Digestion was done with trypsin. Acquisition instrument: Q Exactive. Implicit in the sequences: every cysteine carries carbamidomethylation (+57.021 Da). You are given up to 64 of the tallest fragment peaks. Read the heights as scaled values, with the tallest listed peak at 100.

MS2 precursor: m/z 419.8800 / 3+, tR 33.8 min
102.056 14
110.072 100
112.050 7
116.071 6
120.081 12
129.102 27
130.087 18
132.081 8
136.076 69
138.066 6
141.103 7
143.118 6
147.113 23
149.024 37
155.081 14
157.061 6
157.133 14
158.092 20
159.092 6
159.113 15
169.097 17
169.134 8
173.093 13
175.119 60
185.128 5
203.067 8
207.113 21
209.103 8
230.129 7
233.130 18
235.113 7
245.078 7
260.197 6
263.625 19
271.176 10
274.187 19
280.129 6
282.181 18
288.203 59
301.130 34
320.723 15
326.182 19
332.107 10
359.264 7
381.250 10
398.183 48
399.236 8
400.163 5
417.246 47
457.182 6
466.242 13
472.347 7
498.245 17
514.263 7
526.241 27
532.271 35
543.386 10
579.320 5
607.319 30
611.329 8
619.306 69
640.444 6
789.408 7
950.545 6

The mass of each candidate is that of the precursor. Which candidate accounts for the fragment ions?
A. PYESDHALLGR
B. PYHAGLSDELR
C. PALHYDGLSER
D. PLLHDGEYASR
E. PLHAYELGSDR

Select B (PYHAGLSDELR).

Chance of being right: 0.99
Labelled peaks: y1 at 175.119, y2 at 288.203, y3 at 417.246, y4 at 532.271, y5 at 619.306, y7 at 789.408, b3 at 398.183, b4(2+) at 235.113, b5 at 526.241, b5(2+) at 263.625, y1-NH3 at 158.092, y2-NH3 at 271.176, y3-H2O at 399.236, y4-H2O at 514.263, a2 at 233.130, a5 at 498.245, int. SD at 203.067, int. HA at 209.103, int. DE at 245.078, int. YH at 301.130, int. SDE at 332.107, immonium E at 102.056, immonium H at 110.072, immonium Y at 136.076